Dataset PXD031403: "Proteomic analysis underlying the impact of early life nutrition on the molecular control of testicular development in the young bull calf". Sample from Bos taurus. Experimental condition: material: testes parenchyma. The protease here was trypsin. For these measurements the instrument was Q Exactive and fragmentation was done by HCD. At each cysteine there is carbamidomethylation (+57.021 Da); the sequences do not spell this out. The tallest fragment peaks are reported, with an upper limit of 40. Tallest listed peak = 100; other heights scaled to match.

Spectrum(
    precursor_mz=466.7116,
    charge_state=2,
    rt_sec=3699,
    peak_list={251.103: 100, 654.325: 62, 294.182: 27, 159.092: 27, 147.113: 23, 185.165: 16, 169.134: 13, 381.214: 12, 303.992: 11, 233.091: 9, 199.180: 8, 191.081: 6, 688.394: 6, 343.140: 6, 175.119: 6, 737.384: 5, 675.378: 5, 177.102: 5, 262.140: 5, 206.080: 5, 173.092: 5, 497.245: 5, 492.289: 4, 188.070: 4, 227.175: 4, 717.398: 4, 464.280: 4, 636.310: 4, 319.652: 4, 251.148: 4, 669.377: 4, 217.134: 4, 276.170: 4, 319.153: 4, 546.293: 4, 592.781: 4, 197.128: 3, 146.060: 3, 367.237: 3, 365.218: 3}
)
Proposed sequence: DYWSSFK [fairly high]
Mods: none
Elemental formula: C45H57N9O13
Matched intensity: 60%
Bonds covered: 4 of 6
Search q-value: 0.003
Protein: Apolipoprotein C-III (APOC3, P19035)
Organism: Bos taurus
Peak identities: y1 at 147.113, immonium W at 159.092, a2 at 251.103, y2-H2O at 276.170, y2 at 294.182, y5-NH3++ at 319.153, y3 at 381.214, y5-H2O at 636.310, y5 at 654.325